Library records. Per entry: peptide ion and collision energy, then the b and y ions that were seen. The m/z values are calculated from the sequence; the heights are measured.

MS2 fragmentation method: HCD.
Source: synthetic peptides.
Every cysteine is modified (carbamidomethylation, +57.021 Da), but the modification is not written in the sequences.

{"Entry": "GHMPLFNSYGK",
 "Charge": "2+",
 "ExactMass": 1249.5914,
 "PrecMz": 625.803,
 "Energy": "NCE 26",
 "mz_array": [147.11, 195.09, 204.13, 326.13, 367.20, 423.18, 442.71, 454.23, 463.24, 528.76, 536.26, 568.27, 597.29, 683.33, 715.34, 797.38, 828.43, 884.41, 925.48, 1047.47, 1056.52, 1104.49],
 "intensity_array": [15, 701, 38, 647, 19, 6, 2, 27, 14, 27, 11, 39, 19, 13, 47, 20, 28, 14, 999, 12, 349, 12],
 "label": ["y1", "b2", "y2", "b3", "y3", "b4", "b8++", "y4", "y8++", "y9++", "b5", "y5", "y10++", "b6", "y6", "b7", "y7", "b8", "y8", "b9", "y9", "b10"]}

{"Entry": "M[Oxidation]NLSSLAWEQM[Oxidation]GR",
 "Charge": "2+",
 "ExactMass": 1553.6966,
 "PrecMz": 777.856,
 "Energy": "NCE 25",
 "mz_array": [175.12, 232.14, 262.09, 375.17, 379.18, 462.20, 507.23, 549.23, 636.28, 662.32, 733.35, 822.36, 893.39, 919.43, 1006.48, 1048.48, 1093.51, 1180.54, 1293.63, 1323.57, 1407.67],
 "intensity_array": [47, 100, 610, 838, 103, 245, 238, 51, 483, 97, 155, 848, 891, 73, 303, 41, 521, 999, 230, 11, 25],
 "label": ["y1", "y2", "b2", "b3", "y3", "b4", "y4", "b5", "y5", "b6", "b7", "y6", "y7", "b8", "y8", "b9", "y9", "y10", "y11", "b11", "y12"]}

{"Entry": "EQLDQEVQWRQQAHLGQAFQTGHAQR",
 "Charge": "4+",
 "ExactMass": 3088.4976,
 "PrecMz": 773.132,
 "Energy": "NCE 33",
 "mz_array": [175.12, 256.14, 258.11, 284.65, 303.18, 374.21, 399.20, 486.22, 508.26, 511.27, 568.30, 572.29, 600.80, 645.33, 657.34, 669.34, 707.36, 725.87, 750.05, 761.39, 797.40, 868.77, 907.11, 944.47, 944.81, 945.47, 1015.51, 1060.54, 1143.57, 1200.59],
 "intensity_array": [464, 55, 739, 62, 119, 259, 60, 126, 102, 179, 427, 66, 123, 248, 206, 683, 207, 211, 167, 99, 499, 165, 340, 382, 300, 999, 348, 151, 114, 485],
 "label": ["y1", "y4++", "b2", "y5++", "y2", "y3", "y7++", "b4", "y9++", "y4", "y5", "y10++", "y11++", "y17+++", "y12++", "y6", "y18+++", "y13++", "y19+++", "y14++", "y7", "y22+++", "y23+++", "y8", "y24+++", "b15++", "y9", "y18++", "y10", "y11"]}

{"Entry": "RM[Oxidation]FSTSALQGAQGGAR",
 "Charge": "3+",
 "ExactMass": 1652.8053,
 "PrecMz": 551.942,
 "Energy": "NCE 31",
 "mz_array": [175.12, 244.63, 246.16, 303.18, 360.20, 372.69, 399.18, 455.73, 488.26, 519.76, 548.27, 559.29, 616.32, 639.29, 726.32, 744.37, 797.36, 857.46, 910.45, 1038.50],
 "intensity_array": [80, 14, 13, 21, 232, 18, 21, 11, 189, 12, 62, 159, 999, 56, 167, 491, 751, 82, 258, 19],
 "label": ["y1", "y5++", "y2", "y3", "y4", "y8++", "b7++", "b8++", "y5", "b9++", "b10++", "y6", "y7", "b5", "b6", "y8", "b7", "y9", "b8", "b9"]}

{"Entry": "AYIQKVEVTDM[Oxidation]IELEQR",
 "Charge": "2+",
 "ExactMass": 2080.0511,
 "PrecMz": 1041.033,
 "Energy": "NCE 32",
 "mz_array": [235.11, 303.18, 348.19, 432.22, 476.25, 545.30, 674.35, 703.41, 832.46, 867.44, 931.52, 934.47, 1049.49, 1150.54, 1249.61, 1378.65, 1477.72, 1605.82],
 "intensity_array": [780, 303, 521, 139, 355, 216, 144, 999, 429, 199, 229, 186, 167, 779, 491, 919, 551, 138],
 "label": ["b2", "y2", "b3", "y3", "b4", "y4", "y5", "b6", "b7", "y14++", "b8", "y7", "y8", "y9", "y10", "y11", "y12", "y13"]}

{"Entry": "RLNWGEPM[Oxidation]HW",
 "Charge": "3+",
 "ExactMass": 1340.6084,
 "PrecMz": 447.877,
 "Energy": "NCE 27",
 "mz_array": [205.10, 245.10, 270.19, 293.63, 314.17, 342.16, 384.24, 489.19, 570.31, 586.24, 627.34, 715.29, 756.38, 772.31],
 "intensity_array": [358, 94, 87, 437, 54, 486, 452, 97, 262, 999, 838, 49, 285, 86],
 "label": ["y1", "y3++", "b2", "y4++", "b5++", "y2", "b3", "y3", "b4", "y4", "b5", "y5", "b6", "y6"]}

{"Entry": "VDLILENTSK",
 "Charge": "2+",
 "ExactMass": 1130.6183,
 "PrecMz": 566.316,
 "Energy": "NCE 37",
 "mz_array": [147.11, 215.10, 234.14, 328.19, 335.19, 346.18, 402.73, 441.27, 449.24, 578.28, 683.40, 691.36, 804.45, 917.53, 1032.56],
 "intensity_array": [61, 574, 179, 423, 210, 3, 4, 26, 372, 369, 3, 999, 332, 146, 115],
 "label": ["y1", "b2", "y2", "b3", "y3", "y6++", "y7++", "b4", "y4", "y5", "b6", "y6", "y7", "y8", "y9"]}

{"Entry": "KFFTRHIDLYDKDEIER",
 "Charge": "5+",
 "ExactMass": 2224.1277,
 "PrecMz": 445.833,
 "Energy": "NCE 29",
 "mz_array": [175.12, 209.13, 273.15, 276.17, 304.16, 349.19, 356.50, 386.89, 395.21, 409.23, 417.25, 423.24, 452.72, 465.77, 523.28, 524.29, 534.25, 546.29, 579.82, 590.80, 601.64, 603.64, 648.31, 650.66, 661.32, 718.87, 789.41, 904.44, 1067.50],
 "intensity_array": [292, 19, 17, 31, 502, 296, 51, 9, 322, 348, 360, 21, 699, 64, 507, 108, 999, 355, 155, 382, 93, 34, 234, 65, 469, 35, 101, 127, 30],
 "label": ["y1", "y3++", "b6+++", "b2", "y2", "b8+++", "y8+++", "b9+++", "y6++", "b6++", "y3", "b3", "y7++", "b7++", "b8++", "b4", "y8++", "y4", "b9++", "y9++", "y14+++", "b14+++", "y10++", "y15+++", "y5", "b11++", "y6", "y7", "y8"]}

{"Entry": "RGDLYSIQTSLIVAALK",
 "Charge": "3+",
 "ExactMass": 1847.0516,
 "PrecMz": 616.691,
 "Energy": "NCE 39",
 "mz_array": [147.11, 214.13, 260.20, 329.16, 331.23, 346.67, 402.27, 442.24, 501.34, 605.30, 614.42, 692.34, 727.51, 759.42, 805.42, 814.54, 915.59, 933.48, 1043.65, 1121.56, 1234.64],
 "intensity_array": [209, 18, 171, 233, 167, 56, 265, 285, 310, 319, 276, 999, 127, 39, 389, 177, 207, 156, 52, 28, 28],
 "label": ["y1", "b2", "y2", "b3", "y3", "b6++", "y4", "b4", "y5", "b5", "y6", "b6", "y7", "b14++", "b7", "y8", "y9", "b8", "y10", "b10", "b11"]}

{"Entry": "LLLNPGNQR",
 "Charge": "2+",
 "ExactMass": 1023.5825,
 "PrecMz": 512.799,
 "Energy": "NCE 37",
 "mz_array": [175.12, 227.18, 286.15, 303.18, 340.26, 343.17, 417.22, 454.30, 474.24, 571.29, 685.34, 798.42, 911.51],
 "intensity_array": [67, 465, 233, 24, 33, 8, 28, 9, 98, 999, 413, 455, 48],
 "label": ["y1", "b2", "y5++", "y2", "b3", "y6++", "y3", "b4", "y4", "y5", "y6", "y7", "y8"]}